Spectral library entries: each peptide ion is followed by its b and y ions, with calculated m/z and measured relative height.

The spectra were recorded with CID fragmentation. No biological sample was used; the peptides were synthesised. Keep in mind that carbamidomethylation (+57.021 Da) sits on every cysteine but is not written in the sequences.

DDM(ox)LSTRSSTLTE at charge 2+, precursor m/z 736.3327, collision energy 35
231.061 4 b2
249.108 23 y2
362.192 8 y3
378.097 8 b3
461.700 2 b8++
463.240 10 y4
491.181 6 b4
547.788 4 y10++
550.272 10 y5
555.740 4 b10++
578.213 7 b5
612.282 26 b11++
621.306 34 y11++
637.304 11 y6
662.806 100 b12++
678.819 15 y12++
679.260 7 b6
793.405 7 y7
835.361 19 b7
894.453 10 y8
922.393 14 b8
981.485 16 y9
1009.425 30 b9
1094.569 7 y10
1110.473 23 b10
1223.557 85 b11
1324.605 4 b12

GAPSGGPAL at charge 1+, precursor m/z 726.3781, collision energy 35
300.192 6 y3
357.213 2 y4
414.235 5 y5
427.194 4 b6
524.246 3 b7
595.283 17 b8
598.320 100 y7

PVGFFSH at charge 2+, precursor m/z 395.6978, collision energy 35
156.077 8 y1
197.128 26 b2
243.109 3 y2
254.150 4 b3
390.177 4 y3
537.246 4 y4
548.287 7 b5
594.267 100 y5
635.319 4 b6
693.336 11 y6

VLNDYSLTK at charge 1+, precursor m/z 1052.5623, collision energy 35
327.203 2 b3
361.245 10 y3
442.230 11 b4
448.277 40 y4
605.293 9 b5
611.340 100 y5
692.325 17 b6
726.367 25 y6
805.409 13 b7
840.410 42 y7
906.457 17 b8
953.494 10 y8

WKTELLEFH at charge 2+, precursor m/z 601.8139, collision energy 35
303.145 19 y2
315.182 25 b2
416.229 6 b3
432.188 12 y3
508.774 14 y8++
524.279 2 b8++
545.272 18 y4
658.356 19 y5
771.440 11 b6
787.398 16 y6
888.446 100 y7
900.483 14 b7
1016.541 3 y8
1047.551 16 b8

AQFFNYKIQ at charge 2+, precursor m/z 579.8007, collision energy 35
200.103 30 b2
260.160 13 y2
276.163 1 y4++
347.171 29 b3
388.255 25 y3
406.719 2 y6++
480.253 28 y7++
494.240 11 b4
506.766 6 b8++
544.282 13 y8++
551.319 32 y4
608.283 9 b5
665.362 37 y5
771.346 16 b6
812.430 53 y6
899.441 10 b7
959.499 100 y7
1012.525 35 b8